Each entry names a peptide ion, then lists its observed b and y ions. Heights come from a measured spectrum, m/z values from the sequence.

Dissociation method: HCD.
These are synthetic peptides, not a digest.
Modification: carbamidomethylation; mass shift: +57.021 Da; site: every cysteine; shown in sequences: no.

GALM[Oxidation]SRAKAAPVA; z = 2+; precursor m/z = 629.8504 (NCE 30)
129.066	2	b2
189.123	5	y2
242.150	9	b3
286.176	100	y3
357.213	16	y4
389.185	3	b4
416.229	1	b8(2+)
428.250	2	y5
451.747	3	b9(2+)
487.266	19	b10(2+)
535.792	19	b11(2+)
565.821	6	y11(2+)
585.327	50	b12(2+)
601.340	2	y12(2+)
632.318	4	b6
703.356	6	b7
831.451	13	b8
870.516	4	y9
902.488	16	b9
973.525	86	b10
1017.551	3	y10

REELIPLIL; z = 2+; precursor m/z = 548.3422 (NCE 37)
132.102	6	y1
245.186	14	y2
321.184	2	b5(2+)
369.711	2	b6(2+)
415.194	8	b3
455.323	3	y4
528.278	30	b4
641.362	100	b5
738.414	8	b6
851.499	78	b7
964.583	4	b8

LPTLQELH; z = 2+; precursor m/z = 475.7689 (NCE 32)
156.077	64	y1
211.144	12	b2
269.161	28	y2
312.192	9	b3
370.701	2	y6(2+)
398.203	14	y3
419.227	100	y7(2+)
526.262	20	y4
639.346	45	y5
682.377	13	b6
740.394	63	y6
837.446	22	y7

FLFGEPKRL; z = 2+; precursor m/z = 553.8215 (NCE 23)
132.102	6	y1
261.160	43	b2
288.203	3	y2
350.211	3	y6(2+)
408.228	8	b3
423.745	100	y7(2+)
465.250	3	b4
480.287	20	y8(2+)
488.274	6	b8(2+)
513.351	36	y4
594.292	8	b5
642.393	6	y5
699.415	45	y6
846.483	89	y7

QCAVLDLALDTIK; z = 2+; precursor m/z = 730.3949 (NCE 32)
147.113	19	y1
260.197	12	y2
289.096	35	b2
360.134	32	b3
361.245	27	y3
459.202	8	b4
476.271	26	y4
589.356	23	y5
660.393	32	y6
687.313	1	b6
773.477	38	y7
888.504	72	y8
1001.588	100	y9
1100.656	31	y10
1171.693	38	y11
1331.724	4	y12

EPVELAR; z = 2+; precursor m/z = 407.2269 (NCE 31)
175.119	31	y1
246.156	43	y2
342.706	9	y6(2+)
359.240	65	y3
488.283	100	y4
587.351	77	y5
684.404	3	y6

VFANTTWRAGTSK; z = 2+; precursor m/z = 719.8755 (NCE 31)
147.113	18	y1
234.145	25	y2
247.144	100	b2
318.181	25	b3
335.193	7	y3
392.214	11	y4
432.224	7	b4
463.251	18	y5
504.267	7	y9(2+)
552.783	11	b10(2+)
561.289	29	y10(2+)
596.807	86	y11(2+)
619.352	21	y6
670.341	79	y12(2+)
805.432	36	y7
906.479	46	y8
976.500	11	b8
1007.527	39	y9
1047.537	7	b9
1104.558	14	b10
1121.570	46	y10
1192.607	82	y11
1205.606	7	b11
1292.638	7	b12
1339.675	7	y12